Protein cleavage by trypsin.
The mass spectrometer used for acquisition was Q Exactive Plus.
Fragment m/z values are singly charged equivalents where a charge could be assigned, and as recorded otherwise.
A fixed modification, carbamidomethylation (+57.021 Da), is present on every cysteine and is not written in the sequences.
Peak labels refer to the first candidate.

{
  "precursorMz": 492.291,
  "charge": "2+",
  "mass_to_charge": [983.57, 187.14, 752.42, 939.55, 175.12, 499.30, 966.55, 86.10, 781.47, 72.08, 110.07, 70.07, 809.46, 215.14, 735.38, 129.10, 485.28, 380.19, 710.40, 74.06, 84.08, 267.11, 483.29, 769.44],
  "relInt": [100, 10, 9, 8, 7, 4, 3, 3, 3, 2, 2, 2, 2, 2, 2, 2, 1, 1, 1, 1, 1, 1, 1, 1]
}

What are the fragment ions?
y(1)+: 175.12
y(4)+: 499.30
y(6)+: 769.44
b(2)+: 215.14
b(4)+: 485.28
b(6)+: 710.40
b(7)+: 809.46
y(6)-NH3+: 752.42
a(1)+: 74.06
a(2)+: 187.14
a(7)+: 781.47
precursor-H2O++: 483.29
precursor+: 983.57
imm. P: 70.07
imm. V: 72.08
imm. L/I: 86.10

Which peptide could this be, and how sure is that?
TINRPQVR, probability 0.98

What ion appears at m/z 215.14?
m/z 215.14 is labelled b(2)+, which refers to the first 2 residues (TI), charge 1+.